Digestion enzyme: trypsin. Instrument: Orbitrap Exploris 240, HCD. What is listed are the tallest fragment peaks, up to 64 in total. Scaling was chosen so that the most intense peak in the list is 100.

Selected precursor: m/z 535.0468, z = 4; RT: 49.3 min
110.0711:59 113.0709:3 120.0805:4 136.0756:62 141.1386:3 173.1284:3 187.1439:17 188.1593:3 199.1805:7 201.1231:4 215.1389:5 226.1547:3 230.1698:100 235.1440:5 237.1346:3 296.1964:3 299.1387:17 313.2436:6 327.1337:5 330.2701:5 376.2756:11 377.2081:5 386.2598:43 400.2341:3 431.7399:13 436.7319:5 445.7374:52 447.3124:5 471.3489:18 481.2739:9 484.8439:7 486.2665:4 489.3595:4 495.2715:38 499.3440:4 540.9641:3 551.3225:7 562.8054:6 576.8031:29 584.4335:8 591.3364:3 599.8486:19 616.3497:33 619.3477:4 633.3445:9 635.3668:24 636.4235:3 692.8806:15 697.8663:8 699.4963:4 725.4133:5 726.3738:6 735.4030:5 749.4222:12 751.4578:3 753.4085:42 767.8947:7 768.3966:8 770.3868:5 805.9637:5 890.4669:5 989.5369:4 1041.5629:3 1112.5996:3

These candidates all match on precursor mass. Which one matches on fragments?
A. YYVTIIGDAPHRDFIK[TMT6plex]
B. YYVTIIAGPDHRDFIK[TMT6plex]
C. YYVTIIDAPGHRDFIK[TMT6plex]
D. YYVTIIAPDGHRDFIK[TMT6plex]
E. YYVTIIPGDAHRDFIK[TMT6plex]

C (YYVTIIDAPGHRDFIK[TMT6plex]). Count of matched b and y ions: 9 for A, 9 for B, 12 for C, 10 for D and 9 for E.

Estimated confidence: 99%
Peak annotations: imm. H = 110.0711; imm. F = 120.0805; imm. Y = 136.0756; tag ion = 230.1698; a(2)+ = 299.1387; b(2)+ = 327.1337; y(1)+ = 376.2756; y(8)+++ = 400.2341; y(2)-H2O+ = 471.3489; y(2)+ = 489.3595; y(7)++ = 551.3225; y(8)-NH3++ = 591.3364; y(8)++ = 599.8486; y(9)++ = 635.3668; y(3)+ = 636.4235; y(10)++ = 692.8806; b(6)-H2O+ = 735.4030; y(11)++ = 749.4222; y(4)+ = 751.4578; y(12)++ = 805.9637